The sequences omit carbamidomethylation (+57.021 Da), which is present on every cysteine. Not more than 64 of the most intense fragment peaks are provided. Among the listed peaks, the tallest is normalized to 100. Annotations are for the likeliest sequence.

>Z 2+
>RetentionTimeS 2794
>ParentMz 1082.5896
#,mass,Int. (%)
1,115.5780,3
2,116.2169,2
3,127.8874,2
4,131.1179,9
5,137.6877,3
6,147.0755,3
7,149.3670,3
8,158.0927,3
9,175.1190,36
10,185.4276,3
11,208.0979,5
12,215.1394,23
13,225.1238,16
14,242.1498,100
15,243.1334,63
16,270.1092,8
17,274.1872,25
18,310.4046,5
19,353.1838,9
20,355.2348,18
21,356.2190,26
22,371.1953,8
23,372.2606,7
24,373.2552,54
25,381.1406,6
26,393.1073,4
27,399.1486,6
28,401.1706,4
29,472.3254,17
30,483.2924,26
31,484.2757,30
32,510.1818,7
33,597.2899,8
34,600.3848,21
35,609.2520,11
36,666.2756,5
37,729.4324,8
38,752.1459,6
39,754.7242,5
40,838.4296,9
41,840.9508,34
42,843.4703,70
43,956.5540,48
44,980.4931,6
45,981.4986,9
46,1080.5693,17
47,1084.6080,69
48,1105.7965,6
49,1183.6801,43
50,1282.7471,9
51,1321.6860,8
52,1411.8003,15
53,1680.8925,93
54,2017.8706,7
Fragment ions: 175.1190 -> y1 +R; 274.1872 -> y2 +V; 373.2552 -> y3 +V; 472.3254 -> y4 +V; 600.3848 -> y5 +Q; 729.4324 -> y6 +E; 843.4703 -> y7 +N; 956.5540 -> y8 +I; 1084.6080 -> y9 +Q; 1183.6801 -> y10 +V; 1282.7471 -> y11 +V; 1411.8003 -> y12 +E; 1680.8925 -> y15 +PGD; 840.9508 -> y15++; 242.1498 -> b2 +LQ; 355.2348 -> b3 +I; 484.2757 -> b4 +Q[+0.9840]; 981.4986 -> b9; 1080.5693 -> b10 +V; 1321.6860 -> b12 +QI; 158.0927 -> y1-NH3; 225.1238 -> b2-NH3; 215.1394 -> internal-IQ[+0.9840]-CO; 243.1334 -> internal-IQ[+0.9840]; 270.1092 -> internal-PGD; 371.1953 -> internal-QIQ[+0.9840]; 399.1486 -> internal-Q[+0.9840]PGD; 597.2899 -> internal-PGDEVV
Peptide: LQIQ[+0.9840]PGDEVVQINEQVVVR (prob. 0.55) / LQIQPGDEVVQINEQVVVR via the M+1 peak (prob. 0.40)
Protein: Connector enhancer of kinase suppressor of ras 1 (CNKSR1, Q969H4) | Protein positions: 235-253 | Species: Homo sapiens | Precursor neutral mass: 2163.165 Da

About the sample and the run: Sample source (organism): Homo sapiens. For digestion, trypsin was used. Fragmentation method: HCD.